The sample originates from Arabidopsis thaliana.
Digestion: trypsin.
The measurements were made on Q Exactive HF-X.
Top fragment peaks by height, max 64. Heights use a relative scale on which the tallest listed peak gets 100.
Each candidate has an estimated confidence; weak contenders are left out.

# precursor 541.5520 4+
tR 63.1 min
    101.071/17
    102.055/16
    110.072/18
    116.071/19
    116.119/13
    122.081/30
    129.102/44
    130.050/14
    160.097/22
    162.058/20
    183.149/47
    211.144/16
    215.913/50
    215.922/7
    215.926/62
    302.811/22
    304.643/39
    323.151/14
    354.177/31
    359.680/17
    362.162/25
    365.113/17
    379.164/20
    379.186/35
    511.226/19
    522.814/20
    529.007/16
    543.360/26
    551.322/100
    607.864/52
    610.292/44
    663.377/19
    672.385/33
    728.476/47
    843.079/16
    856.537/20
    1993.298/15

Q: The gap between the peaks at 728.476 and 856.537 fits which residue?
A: It works out to 128.061, which fits glutamine (Q) (residue mass 128.059).

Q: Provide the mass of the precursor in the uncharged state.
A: That works out to 2162.179 Da: (m/z − 1.00728) × 4.

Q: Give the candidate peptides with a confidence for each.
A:
* GSTHQVPIEIGSTQGKALAIR (confidence 99%)

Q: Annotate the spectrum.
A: 101.071 is imm. Q, 102.055 is imm. E, 110.072 is imm. H, 183.149 is internal PI-CO, 211.144 is internal PI, 354.177 is b_7^2+, 511.226 is b_5, 522.814 is y_10^2+, 543.360 is y_5, 551.322 is y_11^2+, 607.864 is y_12^2+, 610.292 is b_6, 663.377 is y_13-H2O^2+, 672.385 is y_13^2+, 728.476 is y_7, 856.537 is y_8